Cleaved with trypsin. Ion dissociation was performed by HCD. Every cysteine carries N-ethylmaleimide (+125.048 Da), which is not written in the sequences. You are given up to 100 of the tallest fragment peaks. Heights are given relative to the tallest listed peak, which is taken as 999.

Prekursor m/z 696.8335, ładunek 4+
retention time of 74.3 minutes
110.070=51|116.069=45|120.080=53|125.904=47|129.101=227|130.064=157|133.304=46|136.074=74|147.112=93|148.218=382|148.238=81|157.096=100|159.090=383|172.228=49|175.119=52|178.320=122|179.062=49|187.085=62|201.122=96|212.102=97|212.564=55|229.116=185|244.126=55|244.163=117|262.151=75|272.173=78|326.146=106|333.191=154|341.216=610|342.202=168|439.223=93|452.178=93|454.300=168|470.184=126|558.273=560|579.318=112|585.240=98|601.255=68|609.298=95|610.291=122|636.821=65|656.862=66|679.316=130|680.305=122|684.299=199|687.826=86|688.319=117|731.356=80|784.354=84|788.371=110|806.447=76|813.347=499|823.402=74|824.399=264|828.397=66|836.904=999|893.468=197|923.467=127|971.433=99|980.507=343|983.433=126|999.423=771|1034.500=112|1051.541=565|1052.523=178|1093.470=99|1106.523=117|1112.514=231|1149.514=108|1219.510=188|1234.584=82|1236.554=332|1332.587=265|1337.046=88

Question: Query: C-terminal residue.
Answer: K (lysine).

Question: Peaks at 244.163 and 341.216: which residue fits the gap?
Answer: The spacing of 97.053 matches proline (P), whose residue mass is 97.053.

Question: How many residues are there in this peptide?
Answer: Length: 23 residues.

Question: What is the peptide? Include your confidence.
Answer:
  NADHFVEWIPNNIQTAHCDIPPK (confidence 99%)

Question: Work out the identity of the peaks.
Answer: {"110.070": "immonium H", "120.080": "immonium F", "129.101": "y1-H2O", "147.112": "y1", "159.090": "immonium W", "201.122": "int VE-CO", "212.102": "int PN", "229.116": "int VE", "244.163": "y2", "326.146": "int PNN", "341.216": "y3", "439.223": "int IPNN", "454.300": "y4", "558.273": "y14+++", "585.240": "b5", "684.299": "b6", "731.356": "y12++", "788.371": "y13++", "813.347": "b7", "828.397": "y14-NH3++", "836.904": "y14++", "971.433": "a8", "999.423": "b8", "1106.523": "y9", "1112.514": "b9", "1234.584": "y10"}